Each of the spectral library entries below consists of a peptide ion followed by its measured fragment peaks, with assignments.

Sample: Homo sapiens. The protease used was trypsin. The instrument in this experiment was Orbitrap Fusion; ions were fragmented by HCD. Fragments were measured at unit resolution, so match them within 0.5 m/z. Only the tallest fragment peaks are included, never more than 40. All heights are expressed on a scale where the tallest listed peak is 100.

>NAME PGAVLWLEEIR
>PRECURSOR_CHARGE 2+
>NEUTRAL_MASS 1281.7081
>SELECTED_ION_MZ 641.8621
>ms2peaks
#1 120.19,100
#2 129.15,74
#3 136.07,27
#4 155.04,36 b2
#5 157.06,41 y1-H2O
#6 185.10,39
#7 226.19,84 b3
#8 235.06,37
#9 281.08,35
#10 288.27,31 y2
#11 297.28,60
#12 298.21,18
#13 325.16,54 b4
#14 326.17,62
#15 327.26,17
#16 410.30,20 a5
#17 413.29,13
#18 438.30,25 b5
#19 459.28,18
#20 546.34,23 y4
#21 615.35,21
#22 649.57,25
#23 658.53,37
#24 659.40,50 y5
#25 757.57,15
#26 786.42,14
#27 814.59,27
#28 821.67,30
#29 845.45,84 y6
#30 846.48,54 y6 13C
#31 871.12,22
#32 958.55,89 y7
#33 959.53,44 y7 13C
#34 1057.57,25 y8
#35 1058.56,14 y8 13C
#36 1070.61,28
#37 1128.65,15 y9
#38 1129.76,12 y9 13C
#39 1185.70,38 y10
#40 1186.66,20 y10 13C
Certainty: almost certain